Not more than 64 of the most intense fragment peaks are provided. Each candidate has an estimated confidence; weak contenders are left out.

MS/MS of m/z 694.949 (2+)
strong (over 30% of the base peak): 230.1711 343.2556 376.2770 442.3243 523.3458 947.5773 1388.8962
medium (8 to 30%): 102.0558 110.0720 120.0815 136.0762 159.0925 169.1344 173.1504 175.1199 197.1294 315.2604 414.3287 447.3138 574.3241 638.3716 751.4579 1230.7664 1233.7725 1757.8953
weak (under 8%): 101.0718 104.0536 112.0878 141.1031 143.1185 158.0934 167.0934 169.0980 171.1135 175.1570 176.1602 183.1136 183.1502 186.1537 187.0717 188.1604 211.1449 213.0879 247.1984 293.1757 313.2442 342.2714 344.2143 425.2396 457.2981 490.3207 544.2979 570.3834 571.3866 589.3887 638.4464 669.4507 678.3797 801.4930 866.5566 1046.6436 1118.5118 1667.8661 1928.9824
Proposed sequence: [TMT6plex]-LVPVIDFK[TMT6plex], secure
Molecular formula: C62[13C]8H115N11[15N]2O15 | Calculated monoisotopic mass: 1387.8845 Da | Matched intensity: 65% | Bonds covered: 6 of 7 | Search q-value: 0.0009 | Species: Cupriavidus necator | Precursor neutral mass: 1387.883 Da
Fragment ions: 120.0815 = Imm-F | 169.1344 = internal-VP-CO | 197.1294 = internal-VP | 230.1711 = tag ion | 315.2604 = a1 | 343.2556 = b1 | 376.2770 = y1 | 414.3287 = a2 | 425.2396 = internal-PVID | 442.3243 = b2 | 523.3458 = y2 | 638.3716 = y3 | 638.4464 = b4 | 751.4579 = y4 | 866.5566 = b6 | 947.5773 = y6 | 1046.6436 = y7 | 1388.8962 = prec

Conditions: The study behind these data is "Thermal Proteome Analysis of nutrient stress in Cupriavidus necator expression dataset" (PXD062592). Sampled organism(s): Cupriavidus necator H16. Sample conditions: strain: H16; material: cells. Proteolysis was carried out with trypsin. For these measurements the instrument was Q Exactive. These are deconvoluted peaks, so an ion of higher charge, the precursor included, can appear at its 1+ m/z.